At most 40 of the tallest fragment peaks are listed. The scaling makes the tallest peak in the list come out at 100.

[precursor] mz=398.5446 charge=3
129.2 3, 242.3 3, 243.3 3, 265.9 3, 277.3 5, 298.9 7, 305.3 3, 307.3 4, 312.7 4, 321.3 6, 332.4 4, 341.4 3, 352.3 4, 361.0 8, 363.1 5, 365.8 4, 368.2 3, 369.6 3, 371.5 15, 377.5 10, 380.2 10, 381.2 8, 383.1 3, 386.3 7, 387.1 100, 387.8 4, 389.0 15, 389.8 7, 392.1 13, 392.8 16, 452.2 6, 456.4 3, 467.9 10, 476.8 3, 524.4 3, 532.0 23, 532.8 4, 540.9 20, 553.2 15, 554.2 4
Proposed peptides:
1. IKDVGQTM[Oxidation]ASK (firm, 99%)
Modified residues: oxidation on M8
Chemical formula: C49H88N14O18S
Calculated monoisotopic mass: 1192.6122 Da
Intensity explained: 34%
Bonds covered: 7 of 10
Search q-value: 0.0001
Neutral mass: 1192.612 Da
Stretches of unproven order: D3-V4, G5-Q6, A9-S10
Labelled peaks: 305.3 -> y3; 452.2 -> y4; 553.2 -> y5; 277.3 -> y5^2+; 369.6 -> y7^2+; 476.8 -> y9^2+; 540.9 -> y10^2+; 242.3 -> b2; 456.4 -> b4; 524.4 -> b10^2+; 467.9 -> y9-H2O^2+; 532.0 -> y10-H2O^2+; 361.0 -> y10^3+ or y7-H2O^2+; 392.8 -> precursor-H2O^3+; 554.2 -> y5 isotope

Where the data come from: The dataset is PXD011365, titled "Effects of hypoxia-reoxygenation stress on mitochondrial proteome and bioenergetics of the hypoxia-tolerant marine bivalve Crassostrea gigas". The biological material was derived from Magallana gigas. The sample: material: gill mitochondria; extract: phosphoprotein-enriched mitochondrial proteins. Digested with trypsin. Acquired with CID fragmentation. MS2 resolution: low (0.5 m/z tolerance).